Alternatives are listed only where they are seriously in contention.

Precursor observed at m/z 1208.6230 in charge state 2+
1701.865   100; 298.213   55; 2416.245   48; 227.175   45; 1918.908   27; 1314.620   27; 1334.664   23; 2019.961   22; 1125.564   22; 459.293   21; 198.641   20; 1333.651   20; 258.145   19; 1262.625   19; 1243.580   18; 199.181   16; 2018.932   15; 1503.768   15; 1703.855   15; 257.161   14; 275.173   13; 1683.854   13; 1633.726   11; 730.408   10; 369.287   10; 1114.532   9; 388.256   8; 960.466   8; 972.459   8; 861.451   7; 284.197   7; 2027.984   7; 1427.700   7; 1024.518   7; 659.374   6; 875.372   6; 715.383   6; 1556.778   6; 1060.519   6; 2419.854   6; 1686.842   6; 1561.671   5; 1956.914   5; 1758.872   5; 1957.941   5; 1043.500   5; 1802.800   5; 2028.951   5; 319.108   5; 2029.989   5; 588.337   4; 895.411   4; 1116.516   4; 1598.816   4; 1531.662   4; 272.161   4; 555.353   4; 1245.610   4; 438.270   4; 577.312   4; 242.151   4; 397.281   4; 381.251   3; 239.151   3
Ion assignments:
275.173,y2 +QK
388.256,y3 +L
459.293,y4 +A
588.337,y5 +E
659.374,y6 +A
730.408,y7 +A
861.451,y8 +M
1024.518,y9 +Y
1125.564,y10 +T
1262.625,y11 +H
1333.651,y12 +A
1503.768,y14 +GI
1701.865,y16 +PT
1918.908,y18 +GC(cam)
2019.961,y19 +T
227.175,b2 +LL
298.213,b3 +A
397.281,b4 +V
555.353,b6 +TG
715.383,b7 +C(cam)
1686.842,b16
1957.941,b19 +AAE
257.161,y2-H2O
258.145,y2-NH3
1245.610,y11-NH3
1683.854,y16-H2O
199.181,a2
369.287,a4
2416.245,p
242.151,int LQ
272.161,int AVT
284.197,int LAV
319.108,int TGC(cam)
577.312,int PTGIAH
1334.664,y12 iso1
Potential peptides: {"LLAVTGC(cam)PTGIAHTYMAAEALQK": "99%"}
Calculated monoisotopic mass: 2415.2290 Da
Matched intensity: 72%
Bond coverage: 18 of 22
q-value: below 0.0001
Protein: PTS fructose transporter subunit IIC (fruA, A0A0B7GV04)
Precursor neutral mass: 2415.231 Da

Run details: Digestion protease: trypsin. MS/MS acquired on Q Exactive.